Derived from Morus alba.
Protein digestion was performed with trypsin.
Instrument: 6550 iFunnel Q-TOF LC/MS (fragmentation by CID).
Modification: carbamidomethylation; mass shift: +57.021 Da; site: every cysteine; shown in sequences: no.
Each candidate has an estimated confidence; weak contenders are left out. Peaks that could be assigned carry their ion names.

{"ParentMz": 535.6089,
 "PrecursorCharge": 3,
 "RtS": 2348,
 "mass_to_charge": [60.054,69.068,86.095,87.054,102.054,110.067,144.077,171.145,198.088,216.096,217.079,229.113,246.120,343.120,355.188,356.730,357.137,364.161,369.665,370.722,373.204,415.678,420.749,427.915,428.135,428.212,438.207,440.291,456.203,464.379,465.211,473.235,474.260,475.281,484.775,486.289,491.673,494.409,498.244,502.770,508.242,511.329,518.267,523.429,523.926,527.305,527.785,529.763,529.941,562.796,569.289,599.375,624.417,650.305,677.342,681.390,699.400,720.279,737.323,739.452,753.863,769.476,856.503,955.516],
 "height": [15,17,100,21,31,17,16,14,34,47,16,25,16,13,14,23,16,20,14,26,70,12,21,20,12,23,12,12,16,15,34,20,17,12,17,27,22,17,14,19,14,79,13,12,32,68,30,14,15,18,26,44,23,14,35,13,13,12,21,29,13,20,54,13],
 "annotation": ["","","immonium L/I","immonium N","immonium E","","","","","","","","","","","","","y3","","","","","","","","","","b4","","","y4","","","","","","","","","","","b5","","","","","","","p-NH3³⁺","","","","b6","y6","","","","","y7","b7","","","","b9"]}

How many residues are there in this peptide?
A total of 15 residues.

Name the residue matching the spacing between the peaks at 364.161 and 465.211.
The gap equals 101.050 and corresponds to threonine (T), which has a residue mass of 101.048.

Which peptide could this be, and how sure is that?
RGILAIDESNATCGK
Chance of being right: 99%
Lower-ranked matches: n/a

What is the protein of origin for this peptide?
Fructose-bisphosphate aldolase (L484_025843, W9R2N5, Morus notabilis), residues 59 to 73.

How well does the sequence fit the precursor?
The theoretical m/z is 535.6069, which gives an error of +3.8 ppm.

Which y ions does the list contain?
y3, y4, y6 and y7.